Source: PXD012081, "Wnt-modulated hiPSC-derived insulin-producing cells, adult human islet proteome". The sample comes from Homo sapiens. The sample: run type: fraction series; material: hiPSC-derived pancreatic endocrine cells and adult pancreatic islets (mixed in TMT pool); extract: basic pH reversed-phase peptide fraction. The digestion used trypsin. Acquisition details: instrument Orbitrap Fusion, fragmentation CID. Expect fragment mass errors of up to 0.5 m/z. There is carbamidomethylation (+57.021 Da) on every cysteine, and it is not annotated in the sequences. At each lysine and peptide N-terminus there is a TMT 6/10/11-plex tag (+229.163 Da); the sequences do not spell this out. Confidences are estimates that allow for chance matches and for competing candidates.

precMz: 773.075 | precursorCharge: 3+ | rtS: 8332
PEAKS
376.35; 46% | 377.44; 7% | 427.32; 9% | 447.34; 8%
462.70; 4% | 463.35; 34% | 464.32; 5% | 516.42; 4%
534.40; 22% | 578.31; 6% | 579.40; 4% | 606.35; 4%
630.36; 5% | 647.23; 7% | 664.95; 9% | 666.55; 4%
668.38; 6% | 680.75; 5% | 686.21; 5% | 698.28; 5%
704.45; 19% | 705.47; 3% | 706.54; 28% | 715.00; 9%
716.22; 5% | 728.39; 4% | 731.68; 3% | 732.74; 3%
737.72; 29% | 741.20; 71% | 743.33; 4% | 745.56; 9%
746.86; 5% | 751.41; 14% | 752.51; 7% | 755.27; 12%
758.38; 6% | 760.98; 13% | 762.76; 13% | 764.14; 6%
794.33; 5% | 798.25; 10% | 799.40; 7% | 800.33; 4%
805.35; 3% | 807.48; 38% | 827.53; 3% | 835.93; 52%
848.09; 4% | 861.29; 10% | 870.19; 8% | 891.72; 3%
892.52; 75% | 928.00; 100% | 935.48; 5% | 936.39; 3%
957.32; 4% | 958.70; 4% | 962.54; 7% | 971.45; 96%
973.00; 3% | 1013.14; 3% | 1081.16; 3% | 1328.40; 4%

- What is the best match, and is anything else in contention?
  - M(ox)SSNSNFSEVTLAGLASK | confident, 99%

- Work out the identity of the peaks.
  376.35 [y1] | 463.35 [y2] | 534.40 [y3] | 704.45 [y5] | 664.95 [b10²⁺] | 807.48 [b13²⁺] | 835.93 [b14²⁺] | 892.52 [b15²⁺] | 516.42 [y3-H2O] | 606.35 [b9-H2O²⁺] | 706.54 [b11-H2O²⁺] | 762.76 [b12-H2O²⁺] | 971.45 [b17²⁺ or y17²⁺] | 377.44 [y1 13C] | 705.47 [y5 13C]

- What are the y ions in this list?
  y1, y2, y3 and y5.

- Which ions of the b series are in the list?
  b10, b13, b14 and b15.

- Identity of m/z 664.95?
  m/z 664.95 corresponds to b10²⁺, i.e. the first 10 residues (MSSNSNFSEV), charge 2+.